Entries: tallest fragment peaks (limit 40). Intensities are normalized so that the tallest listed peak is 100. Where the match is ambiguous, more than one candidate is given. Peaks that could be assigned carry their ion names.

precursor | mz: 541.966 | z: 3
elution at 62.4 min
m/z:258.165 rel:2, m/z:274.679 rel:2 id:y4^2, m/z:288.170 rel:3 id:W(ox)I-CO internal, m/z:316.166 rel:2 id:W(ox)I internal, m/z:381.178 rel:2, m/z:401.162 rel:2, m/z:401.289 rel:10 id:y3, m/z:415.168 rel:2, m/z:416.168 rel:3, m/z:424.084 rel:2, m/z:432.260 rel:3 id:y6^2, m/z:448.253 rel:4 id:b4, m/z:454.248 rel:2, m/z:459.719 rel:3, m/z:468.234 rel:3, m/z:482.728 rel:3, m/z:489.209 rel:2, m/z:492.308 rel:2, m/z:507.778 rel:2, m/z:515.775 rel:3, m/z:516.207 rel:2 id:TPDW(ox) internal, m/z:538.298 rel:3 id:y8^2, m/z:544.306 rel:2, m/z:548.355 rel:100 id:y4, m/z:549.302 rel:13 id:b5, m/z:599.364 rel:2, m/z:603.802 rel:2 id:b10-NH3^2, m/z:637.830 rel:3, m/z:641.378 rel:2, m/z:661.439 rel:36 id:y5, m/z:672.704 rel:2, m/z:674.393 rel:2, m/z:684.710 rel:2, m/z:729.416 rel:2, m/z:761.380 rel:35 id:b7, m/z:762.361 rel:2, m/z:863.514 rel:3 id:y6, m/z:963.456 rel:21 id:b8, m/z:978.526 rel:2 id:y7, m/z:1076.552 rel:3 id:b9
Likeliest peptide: KVGYTPDW(ox)IFLLR (0.90)
Mods: oxidation on W8; Molecular formula: C79H118N18O19; Matched intensity: 83%; Organism: Bos taurus; Observed mass: 1622.876 Da; Residues whose order the peaks leave open: K1-Y4, L11-R13

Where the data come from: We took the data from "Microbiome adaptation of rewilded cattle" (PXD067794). The sample was obtained from Bos taurus. Sample details: material: feces; setting: rewilded free-ranging herd, forest and coastal foraging; extract: microbial cell protein, in-gel tryptic digest. Protease for the digest: trypsin. The peptides were measured on timsTOF Pro.